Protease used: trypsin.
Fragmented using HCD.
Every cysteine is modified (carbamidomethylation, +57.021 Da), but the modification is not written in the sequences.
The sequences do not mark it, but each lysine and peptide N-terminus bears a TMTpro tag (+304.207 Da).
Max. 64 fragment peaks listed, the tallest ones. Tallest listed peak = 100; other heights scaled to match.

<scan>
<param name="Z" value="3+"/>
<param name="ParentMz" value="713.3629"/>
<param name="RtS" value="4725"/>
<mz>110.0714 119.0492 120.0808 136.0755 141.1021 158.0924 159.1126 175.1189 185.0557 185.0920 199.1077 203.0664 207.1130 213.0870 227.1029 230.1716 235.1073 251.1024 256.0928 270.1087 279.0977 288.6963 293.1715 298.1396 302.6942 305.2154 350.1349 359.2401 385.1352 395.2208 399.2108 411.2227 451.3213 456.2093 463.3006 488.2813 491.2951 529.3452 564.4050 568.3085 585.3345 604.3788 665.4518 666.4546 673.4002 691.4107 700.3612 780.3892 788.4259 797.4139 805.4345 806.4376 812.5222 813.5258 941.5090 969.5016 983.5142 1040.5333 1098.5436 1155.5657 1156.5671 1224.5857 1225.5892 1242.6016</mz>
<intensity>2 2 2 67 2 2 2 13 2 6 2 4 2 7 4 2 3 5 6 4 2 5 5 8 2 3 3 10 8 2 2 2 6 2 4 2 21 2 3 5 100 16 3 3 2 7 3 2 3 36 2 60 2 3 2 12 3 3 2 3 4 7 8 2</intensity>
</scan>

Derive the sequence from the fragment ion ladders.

The precursor at m/z 713.3629 with charge 3+ has a neutral mass of 2137.067 Da.

Beginning at water plus a proton (19.018), read the y ions from the C-terminus:
y1 175.1189: +156.1011 = R
y3 359.2401: +184.1212 = maybe A + L/I; order not shown
y4 488.2813: +129.0412 = E
y5 585.3345: +97.0532 = P
y6 700.3612: +115.0267 = D
y7 797.4139: +97.0527 = P
y9 983.5142: +186.1003 = maybe S + V; order not shown
y10 1098.5436: +115.0294 = D
MH+ - last y ion: 1039.53 = a gap, left open

b ions in order from the N-terminus, measured from a proton (1.007):
b1 491.2951: +490.2878 = W with the terminal +304.21
b2 604.3788: +113.0837 = L/I
b3 691.4107: +87.0319 = S
b4 806.4376: +115.0269 = D
b5 969.5016: +163.0640 = Y
b6 1040.5333: +71.0317 = A
b7 1155.5657: +115.0324 = D
b8 1242.6016: +87.0359 = S

Joining the ladders at b 1242.6016 and y 797.4139: 99.07 = V

Sequence with mass gaps: WLSDYADSVPDPE<gap 184.1212>R. Each L may be isoleucine.

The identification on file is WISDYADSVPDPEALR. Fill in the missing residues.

Gap 184.1212 -> AL (184.121)
Peptide mass: 2137.065 Da (calculated).

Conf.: very strong, 99%
Peak assignments:
Y immonium	136.0755
y1-NH3	158.0924
y1	175.1189
internal SD-H2O	185.0557
internal PD-CO	185.0920
internal PE-CO	199.1077
internal SD	203.0664
internal YA-CO	207.1130
internal PD	213.0870
internal PE	227.1029
internal YA	235.1073
internal DY-CO	251.1024
internal DY	279.0977
y5++	293.1715
internal PEA	298.1396
cleaved tag	305.2154
internal DYA	350.1349
y3	359.2401
y7++	399.2108
internal PEAL	411.2227
a1	463.3006
y4	488.2813
b1	491.2951
y5-NH3	568.3085
y5	585.3345
b2	604.3788
b3-H2O	673.4002
b3	691.4107
y6	700.3612
y7-NH3	780.3892
b4-H2O	788.4259
y7	797.4139
b4	806.4376
a5	941.5090
b5	969.5016
y9	983.5142
b6	1040.5333
y10	1098.5436
b7	1155.5657
b7 iso1	1156.5671
b8-H2O	1224.5857
b8-H2O iso1	1225.5892
b8	1242.6016